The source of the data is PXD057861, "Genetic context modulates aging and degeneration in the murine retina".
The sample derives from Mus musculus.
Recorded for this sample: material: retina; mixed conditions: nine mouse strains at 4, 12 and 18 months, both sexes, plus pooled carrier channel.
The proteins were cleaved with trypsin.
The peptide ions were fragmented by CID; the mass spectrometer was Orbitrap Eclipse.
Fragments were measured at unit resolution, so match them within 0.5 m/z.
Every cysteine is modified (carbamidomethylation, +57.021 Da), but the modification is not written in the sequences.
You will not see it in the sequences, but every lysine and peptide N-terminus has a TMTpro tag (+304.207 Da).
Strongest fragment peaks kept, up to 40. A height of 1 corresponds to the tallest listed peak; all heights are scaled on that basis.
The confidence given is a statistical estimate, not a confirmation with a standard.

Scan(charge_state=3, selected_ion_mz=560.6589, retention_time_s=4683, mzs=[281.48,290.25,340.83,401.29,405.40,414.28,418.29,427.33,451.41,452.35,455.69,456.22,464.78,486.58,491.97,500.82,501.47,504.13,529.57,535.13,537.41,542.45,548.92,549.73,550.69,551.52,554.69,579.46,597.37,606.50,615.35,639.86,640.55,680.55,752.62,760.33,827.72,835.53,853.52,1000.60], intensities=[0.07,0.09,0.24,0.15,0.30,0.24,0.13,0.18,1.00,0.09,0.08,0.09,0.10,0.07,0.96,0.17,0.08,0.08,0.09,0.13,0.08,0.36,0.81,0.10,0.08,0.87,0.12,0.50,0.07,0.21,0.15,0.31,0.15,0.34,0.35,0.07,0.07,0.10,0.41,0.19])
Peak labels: y2²⁺ 290.25, y3²⁺ 340.83, y4-H2O²⁺ 405.40, y4²⁺ 414.28, b5-H2O²⁺ 418.29, b5²⁺ 427.33, y1 451.41, y1 isotope 452.35, y5²⁺ 464.78, b6-H2O²⁺ 491.97, b6²⁺ 500.82, b7-H2O²⁺ 542.45, b7²⁺ 551.52, prec-H2O³⁺ 554.69, y2 579.46, b8-H2O²⁺ 606.50, b8²⁺ 615.35, y3 680.55, b4 752.62, y4 827.72, b5-H2O 835.53, b5 853.52, b6 1000.60
Leading candidate: NYGLTFTQK
Estimated probability: 0.99
Chemical formula: C65[13C]14H124N14[15N]4O21 | Precursor mass error: +0.5 ppm | Intensity explained: 74% | Bond coverage: 5 of 8 | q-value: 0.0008 | Species: Mus musculus | Observed mass: 1678.955 Da | Termini: one end was not made by the enzyme | Stretches of unproven order: N1-L4